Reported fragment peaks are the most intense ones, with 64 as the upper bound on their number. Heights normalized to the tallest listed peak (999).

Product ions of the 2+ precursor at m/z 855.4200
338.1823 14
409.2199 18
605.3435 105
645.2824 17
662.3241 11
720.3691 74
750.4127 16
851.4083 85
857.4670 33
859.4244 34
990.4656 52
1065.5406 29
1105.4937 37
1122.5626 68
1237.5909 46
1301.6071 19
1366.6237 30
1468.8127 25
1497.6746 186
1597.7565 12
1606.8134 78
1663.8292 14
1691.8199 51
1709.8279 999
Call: LVMEDGK(+86.04)MDPVAYR [good]
Mods: hydroxyisobutyrylation on K7
Calculated monoisotopic mass: 1708.8164 Da
Error: +5.3 ppm
Share of listed intensity explained: 87%
Bond coverage: 10 of 13
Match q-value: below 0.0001
Protein's organism: Mus musculus
Precursor neutral mass: 1708.825 Da
Interpreted peaks: 338.18 = y2, 409.22 = y3, 605.34 = y5, 720.37 = y6, 851.41 = y7, 859.42 = b7, 990.47 = b8, 1065.54 = y8, 1105.49 = b9, 1122.56 = y9, 1237.59 = y10, 1301.61 = b11, 1366.62 = y11, 1497.67 = y12, 1709.83 = p

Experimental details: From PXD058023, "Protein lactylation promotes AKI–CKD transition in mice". The analysed material came from Mus musculus. Experimental condition: material: kidney. Peptides were generated by digestion with trypsin. Instrument for these spectra: timsTOF Pro. Fragment m/z values are singly charged equivalents where a charge could be assigned, and as recorded otherwise.